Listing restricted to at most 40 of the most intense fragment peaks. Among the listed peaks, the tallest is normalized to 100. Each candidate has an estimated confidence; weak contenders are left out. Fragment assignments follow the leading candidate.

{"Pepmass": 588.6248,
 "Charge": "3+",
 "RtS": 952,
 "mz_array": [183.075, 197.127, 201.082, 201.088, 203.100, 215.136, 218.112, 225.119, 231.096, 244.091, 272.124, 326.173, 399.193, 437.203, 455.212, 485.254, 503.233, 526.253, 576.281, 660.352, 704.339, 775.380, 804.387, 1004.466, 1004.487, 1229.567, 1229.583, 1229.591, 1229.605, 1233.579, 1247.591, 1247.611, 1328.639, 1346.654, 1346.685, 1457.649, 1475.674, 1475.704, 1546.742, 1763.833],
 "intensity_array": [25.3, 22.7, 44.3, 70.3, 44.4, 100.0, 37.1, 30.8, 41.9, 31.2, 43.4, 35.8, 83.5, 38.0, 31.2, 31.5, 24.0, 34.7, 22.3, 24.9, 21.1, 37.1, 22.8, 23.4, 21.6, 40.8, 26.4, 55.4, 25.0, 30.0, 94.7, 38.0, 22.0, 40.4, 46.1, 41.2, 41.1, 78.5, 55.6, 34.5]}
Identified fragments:
218.11,y2
1004.49,b9
1247.59,b11
1346.65,b12
1475.70,b13
1546.74,b14
201.09,y2-NH3
272.12,y3-NH3
225.12,b2-H2O
326.17,b3-H2O
455.21,b4-H2O
526.25,b5-H2O
1229.58,b11-H2O
1328.64,b12-H2O
215.14,a2
1763.83,prec
203.10,internal-TE-CO
231.10,internal-TE
244.09,internal-QD
Possible sequences:
1) ELTEAQKGFQDVEAQA: highly likely, 90%
PTMs: none | Formula: C75H118N20O29 | Bond coverage: 5 of 15 | Precursor neutral mass: 1762.853 Da | Order taken from the database: E1-F9, Q10-D11, Q15-A16

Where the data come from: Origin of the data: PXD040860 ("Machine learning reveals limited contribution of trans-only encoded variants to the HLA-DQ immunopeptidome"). The sample originates from Homo sapiens. Recorded for this sample: run type: fraction series; strain: IHW09061; material: HLA-homozygous B lymphoblastoid cells; medium: RPMI with 15% fetal bovine serum and sodium pyruvate; extract: HLA-DQ-bound peptides (SPVL3 antibody affinity eluate); fraction: RP-HPLC fraction 20. The peptides were not produced by a protease digestion step. Spectra were acquired on TripleTOF 5600.